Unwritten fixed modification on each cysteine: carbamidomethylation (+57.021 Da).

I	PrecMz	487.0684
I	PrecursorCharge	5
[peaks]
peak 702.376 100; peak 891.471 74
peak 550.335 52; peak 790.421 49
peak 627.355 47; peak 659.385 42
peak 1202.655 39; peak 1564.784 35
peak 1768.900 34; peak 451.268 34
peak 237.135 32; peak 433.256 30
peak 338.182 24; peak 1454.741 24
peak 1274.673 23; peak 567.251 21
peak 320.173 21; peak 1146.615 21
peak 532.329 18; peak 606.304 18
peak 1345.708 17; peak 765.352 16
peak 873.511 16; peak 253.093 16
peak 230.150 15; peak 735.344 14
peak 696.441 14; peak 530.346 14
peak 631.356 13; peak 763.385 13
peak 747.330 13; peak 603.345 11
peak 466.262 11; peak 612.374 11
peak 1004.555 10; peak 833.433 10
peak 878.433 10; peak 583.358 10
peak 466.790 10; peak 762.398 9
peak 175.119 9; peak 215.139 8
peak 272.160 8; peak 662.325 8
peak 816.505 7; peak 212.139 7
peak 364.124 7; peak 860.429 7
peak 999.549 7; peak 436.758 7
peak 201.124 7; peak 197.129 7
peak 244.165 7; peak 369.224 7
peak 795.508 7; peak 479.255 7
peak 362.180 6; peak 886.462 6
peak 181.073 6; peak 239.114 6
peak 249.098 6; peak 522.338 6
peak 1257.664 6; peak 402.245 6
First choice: VHTIVISVQHDPTITMENLRK [99%]
Modifications: none; Molecular formula: C106H179N31O32S; Stretches of unproven order: V1-H2, S7-Q9, H10-D11, P12-T13, N18-K21
Annotated peaks: int(TI-H2O) at 197.129, int(IS) at 201.124, int(TI) at 215.139, b2 at 237.135, int(HT) at 239.114, int(HD) at 253.093, b3-H2O at 320.173, b3 at 338.182, b4-H2O at 433.256, b4 at 451.268, a5 at 522.338, y4 at 530.346, b5-H2O at 532.329, b5 at 550.335, y5 at 659.385, y6 at 790.421, y7 at 891.471, y8 at 1004.555, y10 at 1202.655, y12 at 1454.741, y13-H2O at 1564.784, y15 at 1768.900

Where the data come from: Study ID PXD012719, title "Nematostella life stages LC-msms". The sample was sourced from Nematostella vectensis. Proteolysis was carried out with trypsin. The measurements were made on Q Exactive. Note that fragments of known charge are reported as if singly charged.